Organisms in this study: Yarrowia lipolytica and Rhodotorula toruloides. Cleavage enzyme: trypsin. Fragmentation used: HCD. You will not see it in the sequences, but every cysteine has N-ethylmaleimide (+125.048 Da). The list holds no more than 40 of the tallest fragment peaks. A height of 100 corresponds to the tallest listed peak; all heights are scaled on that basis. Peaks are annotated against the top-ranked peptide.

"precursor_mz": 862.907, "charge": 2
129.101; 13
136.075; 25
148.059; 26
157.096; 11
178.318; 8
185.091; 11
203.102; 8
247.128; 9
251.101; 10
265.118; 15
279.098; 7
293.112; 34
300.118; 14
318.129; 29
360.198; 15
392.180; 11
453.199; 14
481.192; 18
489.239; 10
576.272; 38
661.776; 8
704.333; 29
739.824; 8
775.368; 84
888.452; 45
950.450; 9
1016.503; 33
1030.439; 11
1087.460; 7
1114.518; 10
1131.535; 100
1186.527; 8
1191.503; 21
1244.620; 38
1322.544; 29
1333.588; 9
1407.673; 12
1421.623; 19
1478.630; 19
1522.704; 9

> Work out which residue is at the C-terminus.
That is arginine (R).

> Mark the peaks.
m/z 136.075: imm Y
m/z 185.091: b2-H2O
m/z 203.102: b2
m/z 251.101: DY-CO internal
m/z 279.098: DY internal
m/z 300.118: b3-H2O
m/z 318.129: b3
m/z 360.198: y3
m/z 392.180: DYL internal
m/z 453.199: a4
m/z 481.192: b4
m/z 489.239: y4
m/z 576.272: y5
m/z 704.333: y6
m/z 775.368: y7
m/z 888.452: y8
m/z 950.450: b8
m/z 1016.503: y9
m/z 1114.518: y10-NH3
m/z 1131.535: y10
m/z 1244.620: y11
m/z 1407.673: y12
m/z 1522.704: y13

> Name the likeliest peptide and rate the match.
TTDYLDQLAQSEANR
P(correct): 0.99

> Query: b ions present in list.
b2, b3, b4 and b8.

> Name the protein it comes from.
Nonsense-mediated mRNA decay protein (Rt10032_c02g0863, A0A511KA65, Rhodotorula toruloides), residues 970 to 984; it is shared, with other genes numbering 2.